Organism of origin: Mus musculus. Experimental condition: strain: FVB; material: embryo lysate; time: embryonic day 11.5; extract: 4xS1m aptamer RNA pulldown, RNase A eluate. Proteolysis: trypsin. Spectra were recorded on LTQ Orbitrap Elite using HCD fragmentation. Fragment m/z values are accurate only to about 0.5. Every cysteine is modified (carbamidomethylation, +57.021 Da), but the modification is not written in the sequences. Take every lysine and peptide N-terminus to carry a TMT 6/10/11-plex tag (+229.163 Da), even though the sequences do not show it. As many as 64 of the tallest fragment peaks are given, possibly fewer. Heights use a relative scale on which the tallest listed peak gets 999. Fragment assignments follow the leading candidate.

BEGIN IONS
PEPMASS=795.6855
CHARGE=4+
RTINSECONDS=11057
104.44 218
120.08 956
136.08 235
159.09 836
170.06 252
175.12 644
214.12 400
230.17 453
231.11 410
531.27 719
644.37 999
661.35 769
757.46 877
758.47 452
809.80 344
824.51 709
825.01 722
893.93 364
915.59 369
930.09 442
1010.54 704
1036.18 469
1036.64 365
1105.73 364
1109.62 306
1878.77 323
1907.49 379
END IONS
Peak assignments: 175.12 = y1 +R, 661.35 = y6, 1010.54 = y8 +WY, 1109.62 = y9 +V, 531.27 = b3 +EGD, 644.37 = b4 +L, 757.46 = b5 +L, 1036.18 = b15 2+, 824.51 = y7 or y14 2+, 120.08 = Imm-F, 136.08 = Imm-Y, 159.09 = Imm-W, 758.47 = b5 isotope
Top candidate: EGDLLFTVAKDPIVNVWYSVNGER (90%)
Formula: C140[13C]8H229N33[15N]2O42
Explained intensity: 62%
Bonds covered: 7 of 23
Protein: Eukaryotic translation initiation factor 3 subunit I (Eif3i, Q9QZD9)
Measured neutral mass: 3178.713 Da
Residues whose order the peaks leave open: E1-D3, F6-N15, W17-Y18, S19-E23